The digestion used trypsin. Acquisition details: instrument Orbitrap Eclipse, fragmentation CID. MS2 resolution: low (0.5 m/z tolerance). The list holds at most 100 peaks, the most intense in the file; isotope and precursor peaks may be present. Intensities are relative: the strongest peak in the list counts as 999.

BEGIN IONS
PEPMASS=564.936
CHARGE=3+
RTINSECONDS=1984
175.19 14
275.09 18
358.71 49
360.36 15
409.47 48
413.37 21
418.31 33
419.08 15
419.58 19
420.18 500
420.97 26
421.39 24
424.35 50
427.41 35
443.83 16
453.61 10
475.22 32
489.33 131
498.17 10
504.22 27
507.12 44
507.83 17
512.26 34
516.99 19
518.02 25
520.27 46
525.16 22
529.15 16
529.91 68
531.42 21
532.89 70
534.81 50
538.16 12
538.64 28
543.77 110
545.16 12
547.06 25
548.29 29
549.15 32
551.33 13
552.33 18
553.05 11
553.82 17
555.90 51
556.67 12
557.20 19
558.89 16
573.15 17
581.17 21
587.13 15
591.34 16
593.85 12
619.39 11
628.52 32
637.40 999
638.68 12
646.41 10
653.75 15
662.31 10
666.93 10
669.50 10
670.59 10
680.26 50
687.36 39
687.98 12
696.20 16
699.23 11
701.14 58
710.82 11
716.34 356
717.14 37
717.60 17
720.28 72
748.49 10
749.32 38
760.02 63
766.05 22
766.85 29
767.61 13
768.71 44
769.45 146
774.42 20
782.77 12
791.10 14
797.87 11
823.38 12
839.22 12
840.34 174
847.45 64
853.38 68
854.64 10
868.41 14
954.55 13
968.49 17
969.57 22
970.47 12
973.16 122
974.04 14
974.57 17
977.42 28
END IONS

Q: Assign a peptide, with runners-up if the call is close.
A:
* [+304.2071]-DPYC[+57.0215]HPVC[+57.0215]ANR (0.99)

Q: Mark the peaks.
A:
* 358.71 = y6++
* 420.18 = b1
* 427.41 = y7++
* 489.33 = b5++ or a2
* 520.27 = y4
* 637.40 = y10++
* 680.26 = b3
* 716.34 = y6
* 717.14 = y6 M+1
* 840.34 = b4
* 853.38 = y7
* 977.42 = b5

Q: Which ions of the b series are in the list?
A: b1, b3, b4 and b5.

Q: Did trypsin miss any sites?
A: No missed cleavages.